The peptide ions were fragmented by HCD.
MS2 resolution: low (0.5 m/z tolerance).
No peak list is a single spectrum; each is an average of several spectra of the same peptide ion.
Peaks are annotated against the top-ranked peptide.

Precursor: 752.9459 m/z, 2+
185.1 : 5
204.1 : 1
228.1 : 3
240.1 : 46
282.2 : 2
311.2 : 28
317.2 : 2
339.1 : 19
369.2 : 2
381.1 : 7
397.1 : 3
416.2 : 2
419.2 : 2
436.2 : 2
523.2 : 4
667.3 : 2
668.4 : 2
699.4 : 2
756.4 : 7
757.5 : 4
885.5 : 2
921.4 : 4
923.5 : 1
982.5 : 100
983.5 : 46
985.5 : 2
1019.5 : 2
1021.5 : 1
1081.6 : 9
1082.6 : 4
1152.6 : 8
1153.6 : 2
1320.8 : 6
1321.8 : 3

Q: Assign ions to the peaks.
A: b2 = 185.1 | y2-H2O = 228.1 | b3 = 282.2 | y3 = 317.2 | y4 = 416.2 | b6 = 523.2 | y7 = 699.4 | y8 = 756.4 | y8 13C = 757.5 | y9 = 885.5 | y10 = 982.5 | y10 13C = 983.5 | y11 = 1081.6 | y11 13C = 1082.6 | y12 = 1152.6 | y12 13C = 1153.6 | y14 = 1320.8 | y14 13C = 1321.8

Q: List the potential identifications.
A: AIPAAVPEGLGLVAAR, 99%

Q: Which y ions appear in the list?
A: y3, y4, y7, y8, y9, y10, y11, y12 and y14.

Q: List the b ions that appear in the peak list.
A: b2, b3 and b6.

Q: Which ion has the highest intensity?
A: Ion: y10. m/z: 982.5. Corresponds to the last 10 residues (PEGLGLVAAR), charge 1+.